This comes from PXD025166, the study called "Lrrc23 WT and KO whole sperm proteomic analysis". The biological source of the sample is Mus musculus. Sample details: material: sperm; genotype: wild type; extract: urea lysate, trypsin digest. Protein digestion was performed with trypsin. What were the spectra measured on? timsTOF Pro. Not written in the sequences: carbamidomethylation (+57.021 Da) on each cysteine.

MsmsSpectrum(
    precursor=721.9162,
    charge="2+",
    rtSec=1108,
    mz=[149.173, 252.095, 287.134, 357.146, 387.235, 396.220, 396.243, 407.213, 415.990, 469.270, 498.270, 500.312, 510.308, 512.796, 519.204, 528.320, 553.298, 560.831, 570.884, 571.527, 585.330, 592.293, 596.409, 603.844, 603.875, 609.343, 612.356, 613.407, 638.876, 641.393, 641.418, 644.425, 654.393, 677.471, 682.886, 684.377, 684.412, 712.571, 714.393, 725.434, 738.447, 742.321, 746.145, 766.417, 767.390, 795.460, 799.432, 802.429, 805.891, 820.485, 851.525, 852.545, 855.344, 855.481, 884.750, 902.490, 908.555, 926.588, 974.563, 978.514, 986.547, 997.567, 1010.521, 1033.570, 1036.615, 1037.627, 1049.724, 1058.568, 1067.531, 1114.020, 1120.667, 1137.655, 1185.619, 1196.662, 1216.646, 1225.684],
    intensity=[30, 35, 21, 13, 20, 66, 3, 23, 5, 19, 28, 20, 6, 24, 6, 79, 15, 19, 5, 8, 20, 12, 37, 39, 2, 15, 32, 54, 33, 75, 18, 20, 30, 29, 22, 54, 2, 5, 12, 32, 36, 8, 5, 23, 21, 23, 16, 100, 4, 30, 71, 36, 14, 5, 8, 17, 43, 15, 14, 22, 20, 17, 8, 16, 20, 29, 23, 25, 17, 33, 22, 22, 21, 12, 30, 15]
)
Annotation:
| m/z | ion |
|---|---|
| 407.213 | y4 |
| 592.293 | y6 +GQ |
| 802.429 | y8 +PL |
| 528.320 | b5 |
| 641.393 | b6 +I |
| 738.447 | b7 +P |
| 851.525 | b8 +L |
| 908.555 | b9 +G |
| 1036.615 | b10 +Q |
| 1137.655 | b11 +T |
| 510.308 | b5-H2O |
| 613.407 | a6 |
| 287.134 | internal GQT |
| 396.220 | internal PLGQ |
Suggested sequence: IPIGFIPLGQTSSL
Match confidence: 99%
Calculated mass: 1441.8181 Da
Precursor mass error: -0.2 ppm
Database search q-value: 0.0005
From protein: Acylglycerol kinase, mitochondrial (Agk, Q9ESW4)
Residues: 147-160
Measured neutral mass: 1441.818 Da
Cleavage: one end was not made by the enzyme
Residues whose order the peaks leave open: I1-F5, S12-L14